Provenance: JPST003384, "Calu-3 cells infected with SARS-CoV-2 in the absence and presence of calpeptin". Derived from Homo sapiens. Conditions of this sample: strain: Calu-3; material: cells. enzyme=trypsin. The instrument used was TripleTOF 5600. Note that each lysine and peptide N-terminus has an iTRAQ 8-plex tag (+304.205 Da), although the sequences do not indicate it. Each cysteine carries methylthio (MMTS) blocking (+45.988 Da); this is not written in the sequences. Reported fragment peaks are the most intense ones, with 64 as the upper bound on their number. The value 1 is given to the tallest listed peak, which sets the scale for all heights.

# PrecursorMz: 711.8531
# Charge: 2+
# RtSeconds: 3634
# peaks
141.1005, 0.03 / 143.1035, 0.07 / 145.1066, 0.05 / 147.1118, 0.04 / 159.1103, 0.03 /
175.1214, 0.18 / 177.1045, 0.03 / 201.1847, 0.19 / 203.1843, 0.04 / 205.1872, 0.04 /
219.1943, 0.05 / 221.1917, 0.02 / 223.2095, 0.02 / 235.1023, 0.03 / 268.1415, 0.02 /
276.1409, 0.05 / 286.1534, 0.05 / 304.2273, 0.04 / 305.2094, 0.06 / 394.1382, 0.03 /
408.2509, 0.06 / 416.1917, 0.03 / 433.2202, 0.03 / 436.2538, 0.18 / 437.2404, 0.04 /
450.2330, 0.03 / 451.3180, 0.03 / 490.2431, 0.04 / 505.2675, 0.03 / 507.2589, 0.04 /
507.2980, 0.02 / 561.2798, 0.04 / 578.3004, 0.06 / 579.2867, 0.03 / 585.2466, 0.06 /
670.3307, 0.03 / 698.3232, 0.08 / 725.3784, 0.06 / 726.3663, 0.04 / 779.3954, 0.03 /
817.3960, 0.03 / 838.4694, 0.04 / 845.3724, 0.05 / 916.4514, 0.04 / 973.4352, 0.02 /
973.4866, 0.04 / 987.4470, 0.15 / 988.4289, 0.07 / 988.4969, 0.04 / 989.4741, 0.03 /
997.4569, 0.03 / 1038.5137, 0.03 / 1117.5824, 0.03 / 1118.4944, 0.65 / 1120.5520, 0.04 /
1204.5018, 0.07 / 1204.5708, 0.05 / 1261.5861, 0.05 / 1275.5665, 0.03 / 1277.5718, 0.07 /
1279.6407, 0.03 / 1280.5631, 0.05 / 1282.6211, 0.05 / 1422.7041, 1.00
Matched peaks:
* 175.12 = y1
* 286.15 = y2-NH3
* 305.21 = tag ion
* 408.25 = a1
* 433.22 = y3-NH3
* 436.25 = b1
* 490.24 = y4-NH3
* 507.26 = y4
* 561.28 = y5-NH3
* 578.30 = y5
* 585.25 = b2
* 670.33 = a3
* 698.32 = b3
* 725.38 = y6
* 838.47 = y7
* 916.45 = b5
* 987.45 = y8
* 1422.70 = p
Proposed peptide: MCLFAGFQR
P(correct): 0.99
Other possibilities: nothing close
Mass error: -0.6 ppm | Matched intensity: 47% | Cleavages seen: 6 of 8 | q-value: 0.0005 | Protein match: Heterogeneous nuclear ribonucleoprotein U (HNRNPU, Q00839) | Protein's organism: Homo sapiens | Stretches of unproven order: G6-Q8